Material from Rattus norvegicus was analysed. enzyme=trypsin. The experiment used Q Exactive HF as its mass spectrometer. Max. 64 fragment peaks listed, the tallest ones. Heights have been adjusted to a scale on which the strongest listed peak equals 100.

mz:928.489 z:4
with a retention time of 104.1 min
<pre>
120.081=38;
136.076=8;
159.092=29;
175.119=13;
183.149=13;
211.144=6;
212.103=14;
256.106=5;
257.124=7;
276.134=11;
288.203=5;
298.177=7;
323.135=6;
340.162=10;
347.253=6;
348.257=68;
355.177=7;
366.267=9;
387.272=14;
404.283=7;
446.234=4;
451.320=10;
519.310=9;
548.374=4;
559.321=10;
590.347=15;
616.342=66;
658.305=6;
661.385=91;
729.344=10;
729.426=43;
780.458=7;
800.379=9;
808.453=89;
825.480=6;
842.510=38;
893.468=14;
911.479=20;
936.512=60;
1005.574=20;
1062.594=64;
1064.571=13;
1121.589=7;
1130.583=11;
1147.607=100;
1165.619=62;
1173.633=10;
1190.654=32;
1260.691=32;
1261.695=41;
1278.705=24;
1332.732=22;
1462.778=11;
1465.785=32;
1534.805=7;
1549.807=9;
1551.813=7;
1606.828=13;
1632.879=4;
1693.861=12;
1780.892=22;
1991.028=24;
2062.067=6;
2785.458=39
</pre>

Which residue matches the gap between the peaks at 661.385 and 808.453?
A difference of 147.068 is observed; it matches phenylalanine (F), residue mass 147.068.

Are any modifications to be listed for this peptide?
Yes. To report: a TMTpro tag on the N-terminus.

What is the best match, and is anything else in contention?
(+304.21)-VDAAFQQTLWSVAPISSGSEAAQGYLIGGDVLR (0.99)

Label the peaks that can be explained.
1147.61: b8-H2O
661.39: b4
808.45: b5
616.34: y6
1062.59: y10
1165.62: b8
936.51: b6
729.43: y7
1261.70: y12
120.08: F immonium
842.51: y8
1190.65: y11
1260.69: b9-H2O
159.09: W immonium
1278.71: b9
1332.73: y13
1005.57: y9
590.35: b3
387.27: y3
1064.57: b7
183.15: internal PI-CO
175.12: y1
276.13: internal FQ
559.32: y5
1173.63: y11-NH3
519.31: b2
136.08: Y immonium
257.12: internal QQ
298.18: internal PIS
404.28: b1
780.46: a5
1551.81: b11
825.48: y8-NH3
211.14: internal PI
288.20: y2
1632.88: b12-H2O

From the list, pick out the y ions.
y1, y2, y3, y5, y6, y7, y8, y9, y10, y11, y12 and y13.

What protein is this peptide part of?
Ryanodine receptor 2 (Ryr2, B0LPN4), residues 196 to 228.

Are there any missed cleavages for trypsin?
None.